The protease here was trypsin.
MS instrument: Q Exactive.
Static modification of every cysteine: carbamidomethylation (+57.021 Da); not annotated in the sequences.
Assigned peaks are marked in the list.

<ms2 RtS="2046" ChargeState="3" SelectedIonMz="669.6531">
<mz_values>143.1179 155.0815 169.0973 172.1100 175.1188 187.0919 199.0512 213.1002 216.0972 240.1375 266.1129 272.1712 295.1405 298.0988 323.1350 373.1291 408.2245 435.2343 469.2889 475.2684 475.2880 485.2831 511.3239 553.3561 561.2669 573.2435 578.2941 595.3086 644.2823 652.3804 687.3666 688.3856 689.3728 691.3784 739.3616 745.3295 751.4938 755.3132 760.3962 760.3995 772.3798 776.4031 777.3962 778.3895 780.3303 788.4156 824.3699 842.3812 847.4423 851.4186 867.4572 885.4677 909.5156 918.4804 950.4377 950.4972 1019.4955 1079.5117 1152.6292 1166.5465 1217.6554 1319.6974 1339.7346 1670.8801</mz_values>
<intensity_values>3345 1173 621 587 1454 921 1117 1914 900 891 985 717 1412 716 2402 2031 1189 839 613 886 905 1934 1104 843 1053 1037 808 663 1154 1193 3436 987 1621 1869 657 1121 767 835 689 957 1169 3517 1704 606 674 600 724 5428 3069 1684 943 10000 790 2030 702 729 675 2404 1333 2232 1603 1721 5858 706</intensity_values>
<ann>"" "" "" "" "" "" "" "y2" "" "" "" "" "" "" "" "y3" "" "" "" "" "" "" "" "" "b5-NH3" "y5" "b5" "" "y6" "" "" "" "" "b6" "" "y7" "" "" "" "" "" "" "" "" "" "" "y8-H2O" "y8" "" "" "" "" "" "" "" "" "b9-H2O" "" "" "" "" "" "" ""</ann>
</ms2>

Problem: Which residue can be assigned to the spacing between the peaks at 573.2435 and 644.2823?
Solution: For a gap of 71.0388, the match is alanine (A), with residue mass 71.0371.

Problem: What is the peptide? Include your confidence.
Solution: KTYANICVSQPTASICHG
Probability: 99%

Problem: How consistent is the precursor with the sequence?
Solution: Error in ppm: +1.2 (calculated m/z 669.6523).

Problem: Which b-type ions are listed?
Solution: b5 and b6.